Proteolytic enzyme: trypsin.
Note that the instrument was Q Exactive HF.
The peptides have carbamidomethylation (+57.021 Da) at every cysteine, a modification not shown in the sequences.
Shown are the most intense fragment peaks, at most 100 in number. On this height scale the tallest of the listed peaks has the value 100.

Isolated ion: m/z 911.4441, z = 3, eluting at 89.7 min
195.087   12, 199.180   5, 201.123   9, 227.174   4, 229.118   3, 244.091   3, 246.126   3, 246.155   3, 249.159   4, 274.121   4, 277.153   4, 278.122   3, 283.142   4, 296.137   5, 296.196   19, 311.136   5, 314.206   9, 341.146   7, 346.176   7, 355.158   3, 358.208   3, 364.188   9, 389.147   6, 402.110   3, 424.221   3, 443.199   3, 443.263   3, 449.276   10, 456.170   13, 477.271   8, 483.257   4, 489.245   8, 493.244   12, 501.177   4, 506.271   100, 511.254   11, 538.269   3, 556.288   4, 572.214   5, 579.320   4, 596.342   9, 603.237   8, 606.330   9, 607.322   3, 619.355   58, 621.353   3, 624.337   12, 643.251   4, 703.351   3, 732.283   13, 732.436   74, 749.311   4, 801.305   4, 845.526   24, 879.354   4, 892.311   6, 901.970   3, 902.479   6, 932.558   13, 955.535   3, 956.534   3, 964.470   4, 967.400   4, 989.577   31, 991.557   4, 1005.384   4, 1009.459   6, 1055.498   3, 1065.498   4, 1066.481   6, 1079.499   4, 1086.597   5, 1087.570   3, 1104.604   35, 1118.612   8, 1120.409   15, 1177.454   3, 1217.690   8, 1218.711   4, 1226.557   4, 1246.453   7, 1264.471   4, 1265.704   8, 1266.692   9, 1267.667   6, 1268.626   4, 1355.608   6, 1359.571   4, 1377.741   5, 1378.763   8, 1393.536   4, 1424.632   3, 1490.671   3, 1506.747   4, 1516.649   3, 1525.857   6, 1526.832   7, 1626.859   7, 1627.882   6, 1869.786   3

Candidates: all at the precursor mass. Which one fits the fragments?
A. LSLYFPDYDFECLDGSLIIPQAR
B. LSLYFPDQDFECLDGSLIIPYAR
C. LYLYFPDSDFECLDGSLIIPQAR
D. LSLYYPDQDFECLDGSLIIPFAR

Answer: B

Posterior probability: 99%
Peaks accounted for:
506.271	y4
732.436	y6
619.355	y5
1104.604	y10
989.577	y9
845.526	y7
296.196	b3-18
456.170	internal-PDQD
732.283	internal-PDQDFE
932.558	y8
624.337	b5
511.254	internal-SLYF
449.276	a4
314.206	b3
364.188	internal-SLY
596.342	a5
201.123	b2
606.330	b5-18
489.245	y4-17
1217.690	y11
603.237	internal-PDQDF
477.271	b4
341.146	internal-PDQ
346.176	internal-SLY-18
1355.608	b11
389.147	internal-CLD
311.136	internal-YF
199.180	internal-LI-28
1086.597	y10-18
249.159	internal-LY-28
1079.499	b9
274.121	internal-CL
1506.747	y13
277.153	internal-LY
964.470	b8
283.142	internal-YF-28
1226.557	b10
227.174	internal-LI
246.126	internal-CL-28
229.118	internal-LD
424.221	internal-LYF
1087.570	y10-17
244.091	internal-DQ
358.208	y6-17^2
1869.786	b16-18
246.155	y2